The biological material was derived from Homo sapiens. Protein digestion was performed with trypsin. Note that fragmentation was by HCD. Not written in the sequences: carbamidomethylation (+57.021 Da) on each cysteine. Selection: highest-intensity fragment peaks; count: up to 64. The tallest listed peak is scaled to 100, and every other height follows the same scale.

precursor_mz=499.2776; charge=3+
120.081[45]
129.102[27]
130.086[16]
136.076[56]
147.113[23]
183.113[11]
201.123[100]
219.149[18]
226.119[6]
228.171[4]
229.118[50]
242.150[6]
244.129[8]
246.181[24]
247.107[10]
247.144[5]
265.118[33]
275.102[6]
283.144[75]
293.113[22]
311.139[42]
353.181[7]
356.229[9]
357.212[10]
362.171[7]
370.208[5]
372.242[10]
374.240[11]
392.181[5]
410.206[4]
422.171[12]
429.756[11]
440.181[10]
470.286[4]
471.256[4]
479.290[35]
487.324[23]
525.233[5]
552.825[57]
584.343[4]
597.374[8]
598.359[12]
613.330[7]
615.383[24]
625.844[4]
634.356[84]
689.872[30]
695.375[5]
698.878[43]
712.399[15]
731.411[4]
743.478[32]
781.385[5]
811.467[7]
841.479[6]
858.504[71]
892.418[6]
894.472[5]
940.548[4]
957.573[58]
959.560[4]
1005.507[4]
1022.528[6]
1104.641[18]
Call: VEYFVDKQLQVK
Certainty: high
Competing matches: none
Error: +1.8 ppm
Cleavages seen: 11 of 11
Taxon: Homo sapiens
Order not fixed by the main ion series: none
Ion assignments: y1 at 147.113, y2 at 246.181, y3 at 374.240, y4 at 487.324, y5 at 615.383, y6 at 743.478, y6++ at 372.242, y7 at 858.504, y7++ at 429.756, y8 at 957.573, y8++ at 479.290, y9 at 1104.641, y9++ at 552.825, y10++ at 634.356, y11++ at 698.878, b2 at 229.118, b3 at 392.181, y1-H2O at 129.102, y1-NH3 at 130.086, y2-H2O at 228.171, y3-H2O at 356.229, y3-NH3 at 357.212, y5-NH3 at 598.359, y7-NH3 at 841.479, y8-NH3 at 940.548, y8-H2O++ at 470.286, y10-NH3++ at 625.844, y11-H2O++ at 689.872, a2 at 201.123, int FV-CO at 219.149, int QL at 242.150, int DK at 244.129, int FV at 247.144, int EY-CO at 265.118, int EY-H2O at 275.102, int YF-CO at 283.144, int EY at 293.113, int YF at 311.139, int FVD at 362.171, int QLQ at 370.208, int YFV at 410.206, int EYF-H2O at 422.171, int EYF at 440.181, int VDKQ at 471.256, int YFVD at 525.233, imm(F) at 120.081, imm(Y) at 136.076